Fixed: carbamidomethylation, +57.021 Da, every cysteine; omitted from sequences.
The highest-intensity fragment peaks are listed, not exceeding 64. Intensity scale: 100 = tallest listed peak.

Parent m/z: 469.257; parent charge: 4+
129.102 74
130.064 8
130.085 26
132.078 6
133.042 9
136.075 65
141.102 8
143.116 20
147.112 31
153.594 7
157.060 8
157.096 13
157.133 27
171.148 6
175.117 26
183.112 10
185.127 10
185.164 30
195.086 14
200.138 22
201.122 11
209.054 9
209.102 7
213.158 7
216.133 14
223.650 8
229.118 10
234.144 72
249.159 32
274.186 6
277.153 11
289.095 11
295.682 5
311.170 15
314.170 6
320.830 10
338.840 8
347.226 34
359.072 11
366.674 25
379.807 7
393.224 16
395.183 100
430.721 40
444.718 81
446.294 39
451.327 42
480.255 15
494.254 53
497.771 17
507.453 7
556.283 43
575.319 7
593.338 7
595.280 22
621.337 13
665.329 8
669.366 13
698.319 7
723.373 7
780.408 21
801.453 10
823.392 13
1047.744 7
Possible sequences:
* HGETVAHGVVLNDVVISK (very high)
Modifications: none | Bond coverage: 11 of 17 | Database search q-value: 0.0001 | Protein: NAD kinase (ppnK, A0A0K2GC27) | Order taken from the database: H1-G2, E3-A6, L11-D13
Fragment ions:
| m/z | ion |
|---|---|
| 129.102 | y1-H2O |
| 130.085 | y1-NH3 |
| 147.112 | y1 |
| 195.086 | b2 |
| 216.133 | y2-H2O |
| 223.650 | y4++ |
| 234.144 | y2 |
| 314.170 | internal-DVV |
| 347.226 | y3 |
| 366.674 | b7++ |
| 393.224 | internal-HGVV |
| 395.183 | b8++ |
| 444.718 | b9++ |
| 446.294 | y4 |
| 494.254 | b10++ |
| 595.280 | b6 |
| 665.329 | b13++ |

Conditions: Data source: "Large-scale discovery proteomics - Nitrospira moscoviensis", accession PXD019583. Origin (species): Nitrospira moscoviensis. Sample conditions: run type: fraction series; strain: M-1; genome: NZ_CP011801.1; material: cells; medium: NOB mineral salts medium with nitrite; setting: membrane bioreactor, steady state; extract: soluble protein fraction, high pH reversed-phase fractionated; fraction: high pH fraction 4. The digesting enzyme was trypsin. The mass spectrometer was Q Exactive.